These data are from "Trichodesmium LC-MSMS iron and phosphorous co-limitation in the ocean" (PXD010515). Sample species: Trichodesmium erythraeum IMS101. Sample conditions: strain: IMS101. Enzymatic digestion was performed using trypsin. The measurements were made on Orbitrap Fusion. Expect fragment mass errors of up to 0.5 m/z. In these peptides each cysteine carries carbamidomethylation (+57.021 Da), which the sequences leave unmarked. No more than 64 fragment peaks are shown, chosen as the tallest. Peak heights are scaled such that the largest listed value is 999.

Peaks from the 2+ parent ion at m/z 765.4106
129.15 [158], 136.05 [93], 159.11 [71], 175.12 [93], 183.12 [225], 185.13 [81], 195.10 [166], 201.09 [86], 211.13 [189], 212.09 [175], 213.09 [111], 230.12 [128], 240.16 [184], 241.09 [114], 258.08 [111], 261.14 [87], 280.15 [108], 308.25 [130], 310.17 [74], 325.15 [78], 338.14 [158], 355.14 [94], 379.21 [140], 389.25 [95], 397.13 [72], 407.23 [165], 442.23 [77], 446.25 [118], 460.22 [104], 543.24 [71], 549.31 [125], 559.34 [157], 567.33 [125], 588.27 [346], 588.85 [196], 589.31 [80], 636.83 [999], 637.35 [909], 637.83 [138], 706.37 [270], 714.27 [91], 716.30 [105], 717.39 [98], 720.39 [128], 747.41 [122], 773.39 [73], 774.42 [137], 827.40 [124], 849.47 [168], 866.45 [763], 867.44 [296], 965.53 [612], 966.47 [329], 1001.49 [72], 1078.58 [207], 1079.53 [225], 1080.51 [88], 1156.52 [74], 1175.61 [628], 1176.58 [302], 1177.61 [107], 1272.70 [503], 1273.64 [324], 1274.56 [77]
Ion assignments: 175.12 y1; 389.25 y3; 446.25 y4; 559.34 y5; 706.37 y6; 866.45 y7; 965.53 y8; 1078.58 y9; 1175.61 y10; 588.27 y10++; 1272.70 y11; 636.83 y11++; 258.08 b2; 355.14 b3; 240.16 b2-H2O; 338.14 b3-NH3; 230.12 a2; 867.44 y7 iso1; 966.47 y8 iso1; 1176.58 y10 iso1; 1273.64 y11 iso1
First choice: QEPPLVCFIGTLR
ID confidence: secure, 99%
Modified residues: only the fixed ones; Chemical formula: C69H112N18O19S; Calculated mass: 1528.8072 Da; Precursor mass error: -0.4 ppm; Intensity explained: 54%; Bond coverage: 10 of 12; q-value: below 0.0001; Protein: Uncharacterized protein (Tery_3104, Q10ZT7); Protein positions: 15-27; Precursor neutral mass: 1528.807 Da